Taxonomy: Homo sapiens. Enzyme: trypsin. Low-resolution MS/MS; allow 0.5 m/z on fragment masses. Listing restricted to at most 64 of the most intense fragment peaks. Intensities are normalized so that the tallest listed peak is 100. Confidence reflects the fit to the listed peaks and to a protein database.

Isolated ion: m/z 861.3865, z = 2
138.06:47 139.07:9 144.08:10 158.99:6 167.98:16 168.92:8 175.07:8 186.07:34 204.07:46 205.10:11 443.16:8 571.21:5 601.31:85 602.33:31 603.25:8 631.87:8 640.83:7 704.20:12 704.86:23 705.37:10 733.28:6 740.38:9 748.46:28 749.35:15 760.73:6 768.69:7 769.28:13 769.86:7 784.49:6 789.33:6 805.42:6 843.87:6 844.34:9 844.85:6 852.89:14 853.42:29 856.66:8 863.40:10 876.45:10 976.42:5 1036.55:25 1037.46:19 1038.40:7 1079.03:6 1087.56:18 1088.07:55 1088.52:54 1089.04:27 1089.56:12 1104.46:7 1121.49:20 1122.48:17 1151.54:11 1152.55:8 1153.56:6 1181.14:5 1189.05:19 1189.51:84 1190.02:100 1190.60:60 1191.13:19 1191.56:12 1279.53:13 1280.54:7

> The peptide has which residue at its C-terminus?
R, that is, arginine.

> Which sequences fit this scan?
GQEGAQDC[+57.0215]KFPGNTGR
How sure: 99%
Not ruled out: n/a

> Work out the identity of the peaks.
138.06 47 unknown
139.07 9 unknown
144.08 10 unknown
158.99 6 unknown
167.98 16 b2-H2O
168.92 8 unknown
175.07 8 y1
186.07 34 b2
204.07 46 unknown
205.10 11 unknown
443.16 8 b5
571.21 5 b6
601.31 85 y6
602.33 31 y6 M+1
603.25 8 unknown
631.87 8 unknown
640.83 7 unknown
704.20 12 unknown
704.86 23 unknown
705.37 10 unknown
733.28 6 unknown
740.38 9 unknown
748.46 28 y7
749.35 15 y7 M+1
760.73 6 unknown
768.69 7 unknown
769.28 13 unknown
769.86 7 unknown
784.49 6 unknown
789.33 6 unknown
805.42 6 unknown
843.87 6 unknown
844.34 9 unknown
844.85 6 unknown
852.89 14 unknown
853.42 29 unknown
856.66 8 unknown
863.40 10 unknown
876.45 10 y8
976.42 5 unknown
1036.55 25 y9
1037.46 19 y9 M+1
1038.40 7 unknown
1079.03 6 unknown
1087.56 18 unknown
1088.07 55 unknown
1088.52 54 unknown
1089.04 27 unknown
1089.56 12 unknown
1104.46 7 b10-NH3
1121.49 20 b10
1122.48 17 b10 M+1
1151.54 11 y10
1152.55 8 y10 M+1
1153.56 6 unknown
1181.14 5 unknown
1189.05 19 unknown
1189.51 84 unknown
1190.02 100 unknown
1190.60 60 unknown
1191.13 19 unknown
1191.56 12 unknown
1279.53 13 y11
1280.54 7 y11 M+1